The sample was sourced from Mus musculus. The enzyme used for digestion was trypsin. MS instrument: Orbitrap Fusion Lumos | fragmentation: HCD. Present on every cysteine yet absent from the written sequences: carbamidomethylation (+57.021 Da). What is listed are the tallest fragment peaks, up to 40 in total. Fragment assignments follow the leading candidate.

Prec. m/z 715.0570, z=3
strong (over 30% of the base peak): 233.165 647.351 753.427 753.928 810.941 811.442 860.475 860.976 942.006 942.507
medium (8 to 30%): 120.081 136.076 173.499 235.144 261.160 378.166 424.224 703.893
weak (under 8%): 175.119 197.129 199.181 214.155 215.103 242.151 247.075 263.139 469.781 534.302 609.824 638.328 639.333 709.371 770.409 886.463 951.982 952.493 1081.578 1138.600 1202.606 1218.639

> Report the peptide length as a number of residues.
19 residues long.

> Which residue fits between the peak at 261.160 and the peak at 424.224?
The observed gap, 163.064, agrees with the residue mass of tyrosine (Y), 163.063.

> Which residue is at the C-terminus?
Arginine (R).

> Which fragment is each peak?
175.119 is y1 +R; 469.781 is y9(2+); 534.302 is y10(2+) +E; 647.351 is y12(2+) +PE; 703.893 is y13(2+) +L; 753.427 is y14(2+) +V; 810.941 is y15(2+) +D; 860.475 is y16(2+) +V; 942.006 is y17(2+) +Y; 261.160 is b2 +FI; 424.224 is b3 +Y; 233.165 is a2; 197.129 is internal PV; 215.103 is internal VD; 235.144 is internal YV-CO; 263.139 is internal YV; 378.166 is internal YVD; 120.081 is immonium F; 136.076 is immonium Y; 753.928 is y14(2+) 13C; 811.442 is y15(2+) 13C; 860.976 is y16(2+) 13C; 942.507 is y17(2+) 13C

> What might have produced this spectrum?
FIYVDVLPEEAVGPVRPSR (confident, 99%)